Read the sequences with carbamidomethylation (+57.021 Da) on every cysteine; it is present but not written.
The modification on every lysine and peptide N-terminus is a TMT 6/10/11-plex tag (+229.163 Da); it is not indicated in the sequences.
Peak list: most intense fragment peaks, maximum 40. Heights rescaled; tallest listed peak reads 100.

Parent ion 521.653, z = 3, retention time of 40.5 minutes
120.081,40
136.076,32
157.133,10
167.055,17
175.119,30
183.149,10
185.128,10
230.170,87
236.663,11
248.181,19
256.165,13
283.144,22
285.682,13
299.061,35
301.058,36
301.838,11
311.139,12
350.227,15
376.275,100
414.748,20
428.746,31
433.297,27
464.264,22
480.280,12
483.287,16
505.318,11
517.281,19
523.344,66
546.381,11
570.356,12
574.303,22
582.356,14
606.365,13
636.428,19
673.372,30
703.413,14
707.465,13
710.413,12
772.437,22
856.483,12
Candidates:
1. RNVQEALFK | 99%
PTMs: only the fixed ones
Bonds covered: 4 of 8
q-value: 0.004
From protein: Hemocyanin type 1 (A0A7R6RYX0)
Position in protein: 2237-2245
Neutral mass: 1561.937 Da
Peptide ends: one end was not made by the enzyme
Stretches of unproven order: R1-E5
Fragment annotation:
120.08 immonium F
230.17 tag ion
376.28 y1
428.75 b5++
464.26 b6++
483.29 b2-NH3
523.34 y2
582.36 b3-NH3
636.43 y3
707.47 y4
710.41 b4-NH3
856.48 b5

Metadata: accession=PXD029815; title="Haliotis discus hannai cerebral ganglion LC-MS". The origin of the sample is Haliotis discus hannai. Sample conditions: run type: fraction series; material: cerebral ganglion; time of day: 00:00 (group D) and 12:00 (group L) mixed in TMT set. Proteins were proteolysed with trypsin. Spectra were recorded on LTQ FT using HCD fragmentation.